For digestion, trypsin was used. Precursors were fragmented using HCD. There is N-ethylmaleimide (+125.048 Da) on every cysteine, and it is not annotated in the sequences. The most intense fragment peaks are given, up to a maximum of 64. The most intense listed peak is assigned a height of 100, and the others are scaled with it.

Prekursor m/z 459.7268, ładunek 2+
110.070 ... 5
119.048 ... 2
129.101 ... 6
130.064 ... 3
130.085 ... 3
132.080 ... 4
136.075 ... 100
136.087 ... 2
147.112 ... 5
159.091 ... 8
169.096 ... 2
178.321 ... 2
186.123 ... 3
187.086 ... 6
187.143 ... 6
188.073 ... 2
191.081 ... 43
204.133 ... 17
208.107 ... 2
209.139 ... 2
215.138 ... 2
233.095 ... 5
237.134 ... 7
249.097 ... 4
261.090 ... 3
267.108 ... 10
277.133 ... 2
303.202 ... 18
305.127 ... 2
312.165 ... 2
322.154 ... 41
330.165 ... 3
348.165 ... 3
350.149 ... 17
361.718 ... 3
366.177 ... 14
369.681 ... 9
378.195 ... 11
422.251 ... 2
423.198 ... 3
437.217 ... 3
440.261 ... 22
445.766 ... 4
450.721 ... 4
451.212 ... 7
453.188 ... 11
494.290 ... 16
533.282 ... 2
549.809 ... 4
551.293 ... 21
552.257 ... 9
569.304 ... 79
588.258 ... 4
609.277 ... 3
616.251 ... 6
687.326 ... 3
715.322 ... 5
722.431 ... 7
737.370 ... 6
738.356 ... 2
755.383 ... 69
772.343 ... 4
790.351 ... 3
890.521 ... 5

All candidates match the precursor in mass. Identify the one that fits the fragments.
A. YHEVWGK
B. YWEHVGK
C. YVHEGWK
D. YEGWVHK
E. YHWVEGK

B, YWEHVGK. Matched fragment ions of the b and y series: 6 for A, 11 for B, 4 for C, 4 for D and 6 for E.

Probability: 99%
What each peak is: Imm-Y 136.075, y5 569.304, y6 755.383, a2 322.154, y4 440.261, y5-H2O 551.293, y3 303.202, b2 350.149, y2 204.133, EHV internal 366.177, y6²⁺ 378.195, WEH internal 453.188, EH internal 267.108, y6-NH3²⁺ 369.681, WEHV internal 552.257, Imm-W 159.091, HV internal 237.134, precursor-NH3²⁺ 451.212, y1-H2O 129.101, b4 616.251, y6-H2O 737.370, Imm-H 110.070, y1 147.112, b5 715.322, EH-H2O internal 249.097, b6 772.343, precursor-H2O²⁺ 450.721, a4 588.258, a5 687.326, EHVG internal 423.198, y2-H2O 186.123, y1-NH3 130.085, EHV-H2O internal 348.165, HV-CO internal 209.139, y4-H2O 422.251, y6-NH3 738.356